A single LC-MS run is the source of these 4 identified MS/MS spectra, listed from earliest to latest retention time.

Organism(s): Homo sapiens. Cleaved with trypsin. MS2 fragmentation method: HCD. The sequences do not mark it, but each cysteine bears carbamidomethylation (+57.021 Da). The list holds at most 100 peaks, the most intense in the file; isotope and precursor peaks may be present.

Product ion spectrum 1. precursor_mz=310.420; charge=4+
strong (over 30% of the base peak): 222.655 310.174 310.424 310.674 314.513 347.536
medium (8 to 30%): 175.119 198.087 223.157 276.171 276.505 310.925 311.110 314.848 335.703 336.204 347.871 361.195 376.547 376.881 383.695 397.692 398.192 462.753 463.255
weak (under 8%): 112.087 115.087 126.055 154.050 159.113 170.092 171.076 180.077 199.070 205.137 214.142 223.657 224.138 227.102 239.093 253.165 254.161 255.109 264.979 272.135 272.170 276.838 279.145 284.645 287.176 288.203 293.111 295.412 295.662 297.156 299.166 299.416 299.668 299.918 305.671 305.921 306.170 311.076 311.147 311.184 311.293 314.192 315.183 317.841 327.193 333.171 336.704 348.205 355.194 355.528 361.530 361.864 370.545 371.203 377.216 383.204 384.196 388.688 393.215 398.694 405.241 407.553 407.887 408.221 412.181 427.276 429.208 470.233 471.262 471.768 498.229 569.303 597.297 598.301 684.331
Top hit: (-17.03)-QSVDRPELRR [99%]
PTMs: cyclisation to pyroglutamate on the N-terminus | Backbone bonds with an ion: 8 of 9 | Organism: Homo sapiens
Marked peaks: 112.087: R-NH3 immonium, 171.076: a2+, 175.119: y1+, 199.070: b2+, 214.142: y3-NH3++, 222.655: y3++, 223.157: y3++ 13C, 223.657: y3++ 13C2, 224.138: y5+++, 227.102: int PE, 254.161: int RP, 272.135: int DR, 276.171: y6+++, 276.505: y6+++ 13C, 276.838: y6+++ 13C2, 287.176: y4++, 305.921: prec-H2O++++, 306.170: prec-H2O++++ 13C, 314.192: y2-NH3+, 314.513: y7+++, 314.848: y7+++ 13C, 315.183: y7+++ 13C2, 327.193: y5-NH3++, 335.703: y5++, 336.204: y5++ 13C, 336.704: y5++ 13C2, 347.536: y8+++, 347.871: y8+++ 13C, 348.205: y8+++ 13C2, 371.203: int VDR, 376.547: y9+++, 376.881: y9+++ 13C, 377.216: y9+++ 13C2, 383.204: int RPE, 405.241: y6-NH3++, 427.276: y3-NH3+, 462.753: y7-NH3++, 463.255: y7-NH3++ 13C, 471.262: y7++, 471.768: y7++ 13C, 498.229: int DRPE

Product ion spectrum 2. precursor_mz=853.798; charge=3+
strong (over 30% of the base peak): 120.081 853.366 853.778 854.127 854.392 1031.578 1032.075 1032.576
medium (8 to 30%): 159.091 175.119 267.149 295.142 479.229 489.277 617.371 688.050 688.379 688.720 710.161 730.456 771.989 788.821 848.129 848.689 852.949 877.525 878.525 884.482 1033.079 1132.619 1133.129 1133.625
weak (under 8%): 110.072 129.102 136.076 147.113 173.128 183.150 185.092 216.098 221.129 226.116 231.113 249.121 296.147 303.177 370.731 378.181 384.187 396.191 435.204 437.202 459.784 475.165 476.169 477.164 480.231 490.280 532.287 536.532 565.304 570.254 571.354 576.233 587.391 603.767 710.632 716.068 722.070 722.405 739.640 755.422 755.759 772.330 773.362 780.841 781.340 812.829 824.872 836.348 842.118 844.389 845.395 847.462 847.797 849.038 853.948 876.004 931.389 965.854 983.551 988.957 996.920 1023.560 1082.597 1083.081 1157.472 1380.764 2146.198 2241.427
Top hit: FFTTPSQAKGIDFQLFLKSQVR via the M+1 peak [90%]
PTMs: none | Backbone bonds with an ion: 9 of 21 | Organism: Homo sapiens
Marked peaks: 120.081: F immonium, 175.119: y1+, 267.149: a2+, 295.142: b2+, 296.147: b2+ 13C, 378.181: b3-H2O+, 384.187: int PSQA, 396.191: b3+, 479.229: b4-H2O+, 480.231: b4-H2O+ 13C, 489.277: y4+, 490.280: y4+ 13C, 617.371: y5+, 730.456: y6+, 755.422: y20+++, 755.759: y20+++ 13C, 847.462: prec-H2O+++, 847.797: prec-H2O+++ 13C, 848.129: prec-H2O+++ 13C2, 877.525: y7+, 878.525: y7+ 13C, 1031.578: y18++, 1032.075: y18++ 13C, 1032.576: y18++ 13C2, 1033.079: y18++ 13C3, 1132.619: y20++, 1133.129: y20++ 13C, 1133.625: y20++ 13C2, 1380.764: y11+

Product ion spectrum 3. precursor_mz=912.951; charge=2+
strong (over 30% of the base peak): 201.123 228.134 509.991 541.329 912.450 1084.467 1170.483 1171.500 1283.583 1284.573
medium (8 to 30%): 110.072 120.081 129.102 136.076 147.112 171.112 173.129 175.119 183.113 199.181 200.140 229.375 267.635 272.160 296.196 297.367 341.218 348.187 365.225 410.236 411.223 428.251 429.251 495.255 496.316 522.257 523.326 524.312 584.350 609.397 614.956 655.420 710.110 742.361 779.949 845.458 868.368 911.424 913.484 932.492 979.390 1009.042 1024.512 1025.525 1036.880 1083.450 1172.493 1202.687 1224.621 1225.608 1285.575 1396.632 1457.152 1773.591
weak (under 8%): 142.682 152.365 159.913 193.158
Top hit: SLLNLLSSQEEDFNSK via the M+1 peak [90%]
PTMs: none | Backbone bonds with an ion: 9 of 15 | Organism: Homo sapiens
Marked peaks: 120.081: F immonium, 129.102: y1-H2O+, 147.112: y1+, 173.129: a2+, 183.113: b2-H2O+, 200.140: int LN-CO, 201.123: b2+, 228.134: int LN, 296.196: b3-H2O+, 341.218: int LLN, 348.187: y3+, 410.236: b4-H2O+, 411.223: b4-NH3+, 428.251: b4+, 429.251: b4+ 13C, 495.255: y4+, 523.326: b5-H2O+, 524.312: b5-NH3+, 541.329: b5+, 868.368: y7+, 912.450: prec++, 979.390: y8-NH3+, 1083.450: y9+, 1170.483: y10+, 1283.583: y11+, 1396.632: y12+

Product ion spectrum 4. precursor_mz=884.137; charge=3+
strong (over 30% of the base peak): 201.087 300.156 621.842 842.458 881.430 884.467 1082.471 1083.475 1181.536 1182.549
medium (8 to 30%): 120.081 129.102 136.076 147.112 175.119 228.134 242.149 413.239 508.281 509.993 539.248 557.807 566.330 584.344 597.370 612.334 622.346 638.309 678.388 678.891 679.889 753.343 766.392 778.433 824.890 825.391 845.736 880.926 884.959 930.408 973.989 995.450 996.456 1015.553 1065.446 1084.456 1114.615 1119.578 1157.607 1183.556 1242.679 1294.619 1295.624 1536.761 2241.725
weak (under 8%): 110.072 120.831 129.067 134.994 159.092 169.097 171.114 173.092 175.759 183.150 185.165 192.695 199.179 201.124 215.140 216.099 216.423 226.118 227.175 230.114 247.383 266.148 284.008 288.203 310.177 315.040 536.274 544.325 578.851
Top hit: AEVLQAFKQVQLLVSNQDVDNYK via the M+1 peak [90%]
PTMs: none | Backbone bonds with an ion: 16 of 22 | Organism: Homo sapiens
Marked peaks: 120.081: F immonium, 129.102: y1-H2O+, 136.076: Y immonium, 147.112: y1+, 173.092: a2+, 199.179: int LL-CO, 201.087: b2+, 227.175: int LL, 228.134: int QV, 242.149: int LQ, 300.156: b3+, 310.177: y2+, 413.239: b4+, 508.281: b9++, 539.248: y4+, 557.807: b10++, 612.334: b6+, 621.842: b11++, 622.346: b11++ 13C, 638.309: y5+, 678.388: b12++, 678.891: b12++ 13C, 753.343: y6+, 995.450: y8+, 996.456: y8+ 13C, 1015.553: b9+, 1065.446: y9-NH3+, 1082.471: y9+, 1083.475: y9+ 13C, 1114.615: b10+, 1181.536: y10+, 1182.549: y10+ 13C, 1183.556: y10+ 13C2, 1242.679: b11+, 1294.619: y11+, 1295.624: y11+ 13C